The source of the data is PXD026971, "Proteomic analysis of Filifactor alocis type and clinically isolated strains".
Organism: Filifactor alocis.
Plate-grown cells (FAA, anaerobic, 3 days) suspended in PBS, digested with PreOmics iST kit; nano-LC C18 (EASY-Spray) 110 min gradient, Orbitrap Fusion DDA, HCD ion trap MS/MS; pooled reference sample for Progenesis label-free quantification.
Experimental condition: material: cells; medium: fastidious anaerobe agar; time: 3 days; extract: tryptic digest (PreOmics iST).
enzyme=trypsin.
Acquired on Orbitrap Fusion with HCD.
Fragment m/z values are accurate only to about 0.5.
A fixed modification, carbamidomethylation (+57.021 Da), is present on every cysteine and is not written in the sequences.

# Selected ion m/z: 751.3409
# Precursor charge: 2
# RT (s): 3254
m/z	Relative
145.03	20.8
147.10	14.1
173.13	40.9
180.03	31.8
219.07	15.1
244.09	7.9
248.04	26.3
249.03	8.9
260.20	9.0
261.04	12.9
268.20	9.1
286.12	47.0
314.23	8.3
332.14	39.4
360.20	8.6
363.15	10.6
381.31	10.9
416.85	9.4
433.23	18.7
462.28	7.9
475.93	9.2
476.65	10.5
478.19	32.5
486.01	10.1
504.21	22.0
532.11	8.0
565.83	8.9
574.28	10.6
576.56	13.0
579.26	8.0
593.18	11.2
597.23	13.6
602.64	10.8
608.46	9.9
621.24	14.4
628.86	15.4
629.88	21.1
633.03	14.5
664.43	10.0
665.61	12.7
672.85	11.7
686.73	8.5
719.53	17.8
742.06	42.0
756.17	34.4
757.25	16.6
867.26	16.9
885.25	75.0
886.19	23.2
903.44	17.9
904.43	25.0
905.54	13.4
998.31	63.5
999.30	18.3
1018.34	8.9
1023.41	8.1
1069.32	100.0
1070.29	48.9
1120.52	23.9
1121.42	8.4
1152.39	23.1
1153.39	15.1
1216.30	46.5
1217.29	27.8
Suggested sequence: TAIM(+15.99)AIEYDDDTK
Confidence: 0.99
Also possible: nothing close
PTMs: oxidation on M4; Molecular formula: C63H100N14O26S; Share of listed intensity explained: 59%; Bond coverage: 11 of 12; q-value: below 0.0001; From protein: SPFH domain-containing protein (HMPREF0389_01374, D6GTD6); Position in protein: 270-282; Protein's organism: Filifactor alocis; Observed mass: 1500.667 Da; Residues the ladder does not order: T1-A2
Peaks accounted for:
mz,ion
1069.32,y(9)
885.25,y(7)
998.31,y(8)
1070.29,y(9) iso1
286.12,b(3)
1216.30,y(10)
742.06,prec-H2O^2
173.13,b(2)
756.17,y(6)
478.19,y(4)
1217.29,y(10) iso1
248.04,y(2)
886.19,y(7) iso1
504.21,b(5)
145.03,a(2)
433.23,b(4)
999.30,y(8) iso1
867.26,y(7)-H2O
757.25,y(6) iso1
147.10,y(1)
593.18,y(5)
363.15,y(3)
486.01,b(5)-H2O
268.20,b(3)-H2O